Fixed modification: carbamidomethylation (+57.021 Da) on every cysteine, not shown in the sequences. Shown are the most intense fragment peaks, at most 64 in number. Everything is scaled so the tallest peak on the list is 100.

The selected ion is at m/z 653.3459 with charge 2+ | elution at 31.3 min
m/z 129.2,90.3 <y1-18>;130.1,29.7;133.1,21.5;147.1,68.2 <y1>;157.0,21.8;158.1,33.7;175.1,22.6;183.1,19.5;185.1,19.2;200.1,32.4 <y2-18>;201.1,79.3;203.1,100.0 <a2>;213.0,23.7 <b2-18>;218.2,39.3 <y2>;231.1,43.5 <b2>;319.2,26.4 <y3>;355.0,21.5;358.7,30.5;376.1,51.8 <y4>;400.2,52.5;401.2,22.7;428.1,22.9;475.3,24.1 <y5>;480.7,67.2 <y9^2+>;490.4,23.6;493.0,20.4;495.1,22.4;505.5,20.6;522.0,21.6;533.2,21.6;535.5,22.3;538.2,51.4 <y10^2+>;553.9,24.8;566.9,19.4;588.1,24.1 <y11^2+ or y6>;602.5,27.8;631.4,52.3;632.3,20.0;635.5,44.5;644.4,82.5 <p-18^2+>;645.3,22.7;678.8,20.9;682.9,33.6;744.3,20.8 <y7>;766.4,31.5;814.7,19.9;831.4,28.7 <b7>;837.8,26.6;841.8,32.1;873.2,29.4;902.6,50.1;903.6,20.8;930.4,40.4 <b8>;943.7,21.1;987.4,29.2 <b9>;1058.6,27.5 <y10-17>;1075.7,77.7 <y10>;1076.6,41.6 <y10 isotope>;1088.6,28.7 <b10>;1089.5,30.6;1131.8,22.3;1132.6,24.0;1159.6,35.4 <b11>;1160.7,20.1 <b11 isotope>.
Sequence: MVDTDRIVGTAK
Match confidence: high, 99%
Modified residues: none | Bonds covered: 8 of 11 | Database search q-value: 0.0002 | Species: Methylorubrum extorquens | Observed mass: 1304.677 Da

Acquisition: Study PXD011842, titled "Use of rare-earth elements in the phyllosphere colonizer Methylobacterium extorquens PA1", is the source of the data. The sample was sourced from Methylorubrum extorquens PA1. The sample: strain: PA1; material: bacterial cells. Digestion protease: trypsin. Instrument used: Orbitrap Fusion. Fragmentation used: HCD. Low-resolution MS/MS; allow 0.5 m/z on fragment masses.